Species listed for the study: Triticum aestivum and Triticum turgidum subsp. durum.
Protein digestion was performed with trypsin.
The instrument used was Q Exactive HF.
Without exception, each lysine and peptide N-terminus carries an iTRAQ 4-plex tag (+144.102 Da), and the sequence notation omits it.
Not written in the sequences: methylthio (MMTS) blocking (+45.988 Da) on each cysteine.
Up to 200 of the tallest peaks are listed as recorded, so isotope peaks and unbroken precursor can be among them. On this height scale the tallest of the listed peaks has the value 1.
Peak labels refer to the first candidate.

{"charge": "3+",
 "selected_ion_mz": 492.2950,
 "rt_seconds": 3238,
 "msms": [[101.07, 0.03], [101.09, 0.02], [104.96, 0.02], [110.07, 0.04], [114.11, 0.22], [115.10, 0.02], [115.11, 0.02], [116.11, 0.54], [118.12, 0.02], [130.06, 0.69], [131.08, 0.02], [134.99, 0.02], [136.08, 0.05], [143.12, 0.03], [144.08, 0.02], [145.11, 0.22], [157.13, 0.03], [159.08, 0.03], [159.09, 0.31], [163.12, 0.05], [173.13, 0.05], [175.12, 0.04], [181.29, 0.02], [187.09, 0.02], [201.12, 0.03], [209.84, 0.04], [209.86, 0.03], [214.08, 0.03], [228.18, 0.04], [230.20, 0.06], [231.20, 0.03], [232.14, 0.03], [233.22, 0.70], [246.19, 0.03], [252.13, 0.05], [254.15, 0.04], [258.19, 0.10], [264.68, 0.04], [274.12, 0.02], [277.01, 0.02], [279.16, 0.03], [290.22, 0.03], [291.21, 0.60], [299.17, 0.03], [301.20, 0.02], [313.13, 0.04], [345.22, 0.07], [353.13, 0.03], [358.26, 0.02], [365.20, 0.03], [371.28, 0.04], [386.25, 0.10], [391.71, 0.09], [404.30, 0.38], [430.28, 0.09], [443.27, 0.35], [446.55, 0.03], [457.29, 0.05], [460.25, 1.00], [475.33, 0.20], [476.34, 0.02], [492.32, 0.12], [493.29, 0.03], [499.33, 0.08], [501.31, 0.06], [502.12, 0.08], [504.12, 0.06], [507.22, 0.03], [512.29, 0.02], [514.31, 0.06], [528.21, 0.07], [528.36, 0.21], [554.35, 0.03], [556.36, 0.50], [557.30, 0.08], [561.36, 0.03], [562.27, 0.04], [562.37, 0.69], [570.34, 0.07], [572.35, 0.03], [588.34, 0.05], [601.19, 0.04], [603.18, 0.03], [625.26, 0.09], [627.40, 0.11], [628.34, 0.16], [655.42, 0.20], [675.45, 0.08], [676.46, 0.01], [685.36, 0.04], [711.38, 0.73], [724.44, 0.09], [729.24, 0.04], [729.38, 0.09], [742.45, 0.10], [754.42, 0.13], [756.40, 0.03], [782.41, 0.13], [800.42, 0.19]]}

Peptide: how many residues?
Residue count: 12.

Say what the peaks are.
460.25 [b3]; 711.38 [b6-18]; 562.37 [y4]; 291.21 [y1]; 116.11 [reporter]; 404.30 [y2]; 114.11 [reporter]; 145.11 [tag ion]; 475.33 [y3]; 800.42 [b7]; 628.34 [b5]; 782.41 [b7-18]; 729.38 [b6]; 675.45 [y5]; 557.30 [b4]; 345.22 [b2]; 173.13 [int(IS-28)]; 159.08 [int(SA)]; 201.12 [int(IS)]; 232.14 [b1]; 115.11 [reporter]; 131.08 [int(SA-28)]; 476.34 [y3 isotope]; 676.46 [y5 isotope]

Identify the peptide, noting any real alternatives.
SLDPATAISALK [99%]

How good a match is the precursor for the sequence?
Since the calculated m/z is 492.2955, the error works out to -1.0 ppm.